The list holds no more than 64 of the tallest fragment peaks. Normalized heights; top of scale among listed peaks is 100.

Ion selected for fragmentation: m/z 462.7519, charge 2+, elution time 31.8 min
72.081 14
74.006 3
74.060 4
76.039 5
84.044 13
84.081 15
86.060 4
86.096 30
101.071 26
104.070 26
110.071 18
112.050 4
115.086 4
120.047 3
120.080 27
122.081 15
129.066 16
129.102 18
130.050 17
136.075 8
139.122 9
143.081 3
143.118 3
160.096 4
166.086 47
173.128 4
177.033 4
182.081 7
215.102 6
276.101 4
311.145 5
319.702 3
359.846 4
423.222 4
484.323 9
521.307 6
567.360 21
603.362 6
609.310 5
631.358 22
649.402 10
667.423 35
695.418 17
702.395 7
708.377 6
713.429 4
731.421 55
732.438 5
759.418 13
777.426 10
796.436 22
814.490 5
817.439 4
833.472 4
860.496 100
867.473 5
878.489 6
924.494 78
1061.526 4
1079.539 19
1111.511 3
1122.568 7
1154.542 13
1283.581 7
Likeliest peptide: GAM(+15.99)KKGGIF
How sure: confident, 99%
Calculated monoisotopic mass: 923.4899 Da
Error: -0.7 ppm
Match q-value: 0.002
Taxon: Homo sapiens
Labelled peaks: {"immonium K-NH3": 84.081, "immonium L/I": 86.096, "a2": 101.071, "immonium F": 120.080, "b2": 129.066, "y1": 166.086, "b3": 276.101, "y5": 521.307, "y6": 649.402, "b8-CH4SO": 695.418, "a8": 731.421, "y7-CH4SO": 732.438, "b8": 759.418, "y7": 796.436, "y8": 867.473, "p": 924.494}

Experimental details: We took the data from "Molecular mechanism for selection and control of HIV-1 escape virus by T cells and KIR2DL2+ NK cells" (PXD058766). The study covers Homo sapiens and Human immunodeficiency virus 1. Sample details: strain: CD4.221-C*12:02; material: B lymphoblastoid cells; treatment: HIV-1 NL4-3 infection; genotype: virus wild type; time: 3 days post infection; extract: HLA class I peptides (W6/32 immunoprecipitation); fraction: even fraction pool. No protease was added before measurement. The mass spectrometer used for acquisition was Q Exactive HF.